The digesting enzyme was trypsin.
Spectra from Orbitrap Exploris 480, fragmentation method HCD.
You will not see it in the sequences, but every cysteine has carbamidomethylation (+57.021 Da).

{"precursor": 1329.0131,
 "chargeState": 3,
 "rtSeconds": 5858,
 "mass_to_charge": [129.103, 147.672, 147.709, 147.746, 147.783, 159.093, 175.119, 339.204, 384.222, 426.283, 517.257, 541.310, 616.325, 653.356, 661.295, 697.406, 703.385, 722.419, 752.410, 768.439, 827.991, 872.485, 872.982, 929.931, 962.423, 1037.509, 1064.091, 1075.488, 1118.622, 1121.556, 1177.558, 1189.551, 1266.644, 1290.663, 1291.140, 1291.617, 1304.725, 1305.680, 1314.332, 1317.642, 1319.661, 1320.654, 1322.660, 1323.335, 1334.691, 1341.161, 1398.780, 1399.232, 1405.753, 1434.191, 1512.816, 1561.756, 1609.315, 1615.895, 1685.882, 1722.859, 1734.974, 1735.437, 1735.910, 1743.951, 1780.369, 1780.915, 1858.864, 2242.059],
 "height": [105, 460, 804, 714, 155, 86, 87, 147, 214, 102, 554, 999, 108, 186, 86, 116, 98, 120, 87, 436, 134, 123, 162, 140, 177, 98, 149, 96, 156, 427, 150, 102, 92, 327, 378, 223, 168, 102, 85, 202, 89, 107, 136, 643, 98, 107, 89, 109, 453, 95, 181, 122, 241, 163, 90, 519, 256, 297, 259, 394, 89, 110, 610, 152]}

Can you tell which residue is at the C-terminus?
Arginine, i.e. R.

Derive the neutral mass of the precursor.
3984.017 Da, found by subtracting 1.00728 from the m/z and multiplying the difference by 3.

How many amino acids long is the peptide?
A total of 37 residues.

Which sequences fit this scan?
GIRVN(deam)GVAPGPVWTPIQPASKPAEMIQNLGCEVPMNR [firm]

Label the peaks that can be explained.
175.119: y(1)+
517.257: y(4)+
616.325: y(5)+
962.423: y(8)+
1075.488: y(9)+
1189.551: y(10)+
1561.756: y(13)+
1858.864: y(16)+
929.931: y(16)++
1037.509: y(18)++
2242.059: y(20)+
1121.556: y(20)++
1290.663: y(23)++
1341.161: y(24)++
1434.191: y(25)++
1609.315: y(29)++
1722.859: y(32)++
1780.369: y(33)++
426.283: b(4)+
541.310: b(5)+
697.406: b(7)+
768.439: b(8)+
1118.622: b(12)+
1304.725: b(13)+
1405.753: b(14)+
703.385: b(14)++
1615.895: b(16)+
1743.951: b(17)+
872.485: b(17)++
1064.091: b(21)++
1334.691: b(26)++
1323.335: parent-NH3+++
339.204: internal PIQ
384.222: internal PASK
159.093: W immonium
872.982: b(17)++ M+1